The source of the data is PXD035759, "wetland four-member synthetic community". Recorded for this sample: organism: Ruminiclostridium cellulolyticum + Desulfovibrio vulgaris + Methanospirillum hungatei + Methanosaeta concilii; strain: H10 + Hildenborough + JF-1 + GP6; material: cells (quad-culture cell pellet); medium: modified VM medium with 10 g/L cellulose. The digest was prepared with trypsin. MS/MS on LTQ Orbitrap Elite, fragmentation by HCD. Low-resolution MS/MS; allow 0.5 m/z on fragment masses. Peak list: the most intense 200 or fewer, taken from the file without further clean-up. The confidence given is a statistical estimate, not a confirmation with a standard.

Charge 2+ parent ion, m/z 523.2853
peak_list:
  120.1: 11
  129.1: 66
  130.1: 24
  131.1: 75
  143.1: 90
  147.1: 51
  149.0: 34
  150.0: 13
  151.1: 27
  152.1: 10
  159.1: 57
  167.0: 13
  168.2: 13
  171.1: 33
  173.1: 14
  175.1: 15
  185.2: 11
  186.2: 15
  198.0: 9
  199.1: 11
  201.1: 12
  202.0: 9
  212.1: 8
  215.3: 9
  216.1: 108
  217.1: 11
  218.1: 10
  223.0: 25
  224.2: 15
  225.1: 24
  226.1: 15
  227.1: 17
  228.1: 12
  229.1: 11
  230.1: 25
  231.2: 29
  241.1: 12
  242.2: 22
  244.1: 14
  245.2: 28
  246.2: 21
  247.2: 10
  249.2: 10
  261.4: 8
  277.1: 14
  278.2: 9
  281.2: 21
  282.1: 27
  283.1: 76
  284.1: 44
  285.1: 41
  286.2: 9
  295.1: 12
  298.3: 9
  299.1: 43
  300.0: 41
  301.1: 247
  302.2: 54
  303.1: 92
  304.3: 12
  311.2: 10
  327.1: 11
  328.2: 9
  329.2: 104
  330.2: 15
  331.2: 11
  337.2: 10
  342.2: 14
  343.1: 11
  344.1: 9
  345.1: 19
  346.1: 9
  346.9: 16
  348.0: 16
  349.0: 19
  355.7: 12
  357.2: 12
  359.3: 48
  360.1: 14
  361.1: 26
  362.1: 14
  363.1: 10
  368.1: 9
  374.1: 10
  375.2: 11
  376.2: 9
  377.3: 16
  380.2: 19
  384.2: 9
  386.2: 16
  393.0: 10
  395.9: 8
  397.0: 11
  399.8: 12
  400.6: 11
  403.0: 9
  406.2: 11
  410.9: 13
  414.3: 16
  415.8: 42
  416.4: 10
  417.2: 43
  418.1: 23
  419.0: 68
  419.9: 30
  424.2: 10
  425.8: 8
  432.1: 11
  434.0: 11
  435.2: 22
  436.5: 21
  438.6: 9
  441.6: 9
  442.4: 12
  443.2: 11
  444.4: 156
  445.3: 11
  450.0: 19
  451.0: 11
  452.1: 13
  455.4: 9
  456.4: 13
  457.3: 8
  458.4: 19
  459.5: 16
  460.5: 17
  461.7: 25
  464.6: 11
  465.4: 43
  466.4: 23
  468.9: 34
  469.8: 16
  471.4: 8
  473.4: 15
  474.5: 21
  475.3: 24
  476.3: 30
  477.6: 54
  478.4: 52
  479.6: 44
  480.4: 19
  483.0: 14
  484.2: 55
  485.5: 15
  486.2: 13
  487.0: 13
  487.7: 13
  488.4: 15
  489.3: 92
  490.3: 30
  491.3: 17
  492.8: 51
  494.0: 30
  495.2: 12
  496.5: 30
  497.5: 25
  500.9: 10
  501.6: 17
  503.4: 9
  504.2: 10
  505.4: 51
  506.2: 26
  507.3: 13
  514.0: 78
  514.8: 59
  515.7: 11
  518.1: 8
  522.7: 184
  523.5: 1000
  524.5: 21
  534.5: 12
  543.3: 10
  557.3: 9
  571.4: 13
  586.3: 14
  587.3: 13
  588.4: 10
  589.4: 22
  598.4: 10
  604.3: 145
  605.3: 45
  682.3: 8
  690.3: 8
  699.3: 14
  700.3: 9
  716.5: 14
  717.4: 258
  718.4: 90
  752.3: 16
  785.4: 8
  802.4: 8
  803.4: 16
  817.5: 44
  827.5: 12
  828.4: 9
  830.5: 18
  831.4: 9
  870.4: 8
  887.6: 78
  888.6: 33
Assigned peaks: [(147.1, "y1 +K"), (489.3, "y4 +GER"), (604.3, "y5 +D"), (717.4, "y6 +I"), (359.3, "y6²⁺"), (415.8, "y7²⁺ +I"), (887.6, "y8 +G"), (444.4, "y8²⁺"), (159.1, "b2 +SA"), (216.1, "b3 +G"), (329.2, "b4 +I"), (442.4, "b5 +I"), (557.3, "b6 +D"), (129.1, "y1-H2O"), (198.0, "b3-H2O"), (131.1, "a2"), (303.1, "y2 or y5²⁺"), (514.0, "prec-H2O²⁺"), (490.3, "y4 isotope"), (605.3, "y5 isotope"), (718.4, "y6 isotope"), (888.6, "y8 isotope")]
Proposed peptide: SAGIIDGERK [99%]
Mods: none
Formula: C43H76N14O16
Monoisotopic mass: 1044.5564 Da
Mass error: -0.3 ppm
Share of listed intensity explained: 26%
Bonds covered: 6 of 9
Source protein: Transcriptional regulator, ArsR family (Ccel_1143, B8I000)
Location: 59-68
Precursor neutral mass: 1044.556 Da
Order not shown by the fragments: S1-A2, G7-R9